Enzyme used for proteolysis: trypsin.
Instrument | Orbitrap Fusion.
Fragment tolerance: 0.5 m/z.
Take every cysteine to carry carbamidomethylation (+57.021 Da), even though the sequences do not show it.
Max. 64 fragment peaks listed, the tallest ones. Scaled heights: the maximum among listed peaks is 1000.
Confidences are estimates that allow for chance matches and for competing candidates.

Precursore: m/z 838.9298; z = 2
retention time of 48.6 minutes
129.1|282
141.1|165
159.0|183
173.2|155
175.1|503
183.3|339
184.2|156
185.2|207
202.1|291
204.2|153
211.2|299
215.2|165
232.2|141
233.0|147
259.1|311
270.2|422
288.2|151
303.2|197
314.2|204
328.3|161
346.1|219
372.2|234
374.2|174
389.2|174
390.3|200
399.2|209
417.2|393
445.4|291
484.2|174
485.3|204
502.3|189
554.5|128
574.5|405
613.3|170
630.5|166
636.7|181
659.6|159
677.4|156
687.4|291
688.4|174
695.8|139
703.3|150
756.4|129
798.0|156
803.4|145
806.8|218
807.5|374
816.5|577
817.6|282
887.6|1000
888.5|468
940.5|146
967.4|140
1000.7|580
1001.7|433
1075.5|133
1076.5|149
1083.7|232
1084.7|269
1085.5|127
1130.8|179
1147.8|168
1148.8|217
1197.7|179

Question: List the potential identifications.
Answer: ASEELM[+15.9949]IAEIEAAKR
Estimated probability: 99%

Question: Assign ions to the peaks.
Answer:
m/z 175.1: y1
m/z 303.2: y2
m/z 374.2: y3
m/z 445.4: y4
m/z 687.4: y6
m/z 816.5: y7
m/z 887.6: y8
m/z 1000.7: y9
m/z 1147.8: y10
m/z 159.0: b2
m/z 288.2: b3
m/z 417.2: b4
m/z 677.4: b6
m/z 141.1: b2-H2O
m/z 270.2: b3-H2O
m/z 399.2: b4-H2O
m/z 389.2: a4
m/z 502.3: a5
m/z 574.5: y5 or y10^2
m/z 817.6: y7 iso1
m/z 888.5: y8 iso1
m/z 1001.7: y9 iso1

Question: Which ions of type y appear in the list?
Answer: y1, y2, y3, y4, y6, y7, y8, y9 and y10.

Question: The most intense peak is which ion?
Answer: What appears at m/z 887.6 is y8, namely the last 8 residues (AEIEAAKR), charge 1+.